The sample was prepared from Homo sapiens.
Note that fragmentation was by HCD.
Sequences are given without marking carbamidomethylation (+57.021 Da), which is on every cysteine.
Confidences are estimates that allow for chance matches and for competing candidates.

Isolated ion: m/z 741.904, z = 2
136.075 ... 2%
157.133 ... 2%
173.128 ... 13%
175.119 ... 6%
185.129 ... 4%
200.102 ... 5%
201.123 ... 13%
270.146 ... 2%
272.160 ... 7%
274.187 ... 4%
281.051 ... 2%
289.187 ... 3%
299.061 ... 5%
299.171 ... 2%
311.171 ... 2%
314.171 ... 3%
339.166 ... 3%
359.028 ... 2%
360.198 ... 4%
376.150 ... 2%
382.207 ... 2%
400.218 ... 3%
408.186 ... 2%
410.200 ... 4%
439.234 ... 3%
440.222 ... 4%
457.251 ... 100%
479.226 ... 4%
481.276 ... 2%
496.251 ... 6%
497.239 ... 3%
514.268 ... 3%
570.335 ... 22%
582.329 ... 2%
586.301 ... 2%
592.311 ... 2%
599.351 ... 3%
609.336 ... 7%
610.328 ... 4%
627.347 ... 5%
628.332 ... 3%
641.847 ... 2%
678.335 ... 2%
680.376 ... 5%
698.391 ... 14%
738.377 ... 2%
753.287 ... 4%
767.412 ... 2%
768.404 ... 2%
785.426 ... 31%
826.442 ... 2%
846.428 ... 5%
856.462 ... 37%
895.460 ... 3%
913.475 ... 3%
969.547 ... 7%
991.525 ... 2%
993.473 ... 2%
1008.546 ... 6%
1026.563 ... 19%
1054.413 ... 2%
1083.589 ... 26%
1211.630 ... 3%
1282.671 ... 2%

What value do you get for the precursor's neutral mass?
Take the m/z, subtract 1.00728, multiply what remains by 2, and you get 1481.793 Da.

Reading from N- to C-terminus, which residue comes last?
Arginine (R)

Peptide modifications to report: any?
Negative.

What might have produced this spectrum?
1) SLAQGGLASQLPGQR 99%

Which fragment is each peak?
int(LA-CO) 157.133, a2 173.128, y1 175.119, int(LA) 185.129, int(AQ) 200.102, b2 201.123, b3 272.160, int(GGLA) 299.171, y3 360.198, b4-H2O 382.207, b4 400.218, b5-H2O 439.234, y4 457.251, b6-H2O 496.251, b6-NH3 497.239, b6 514.268, y5 570.335, a7 599.351, b7-H2O 609.336, b7 627.347, y13++ 641.847, b8-H2O 680.376, b8 698.391, b9-H2O 767.412, y7-NH3 768.404, y8 856.462, b10-H2O 895.460, b10 913.475, y9 969.547, b11-H2O 1008.546, b11 1026.563, y11 1083.589, y13 1282.671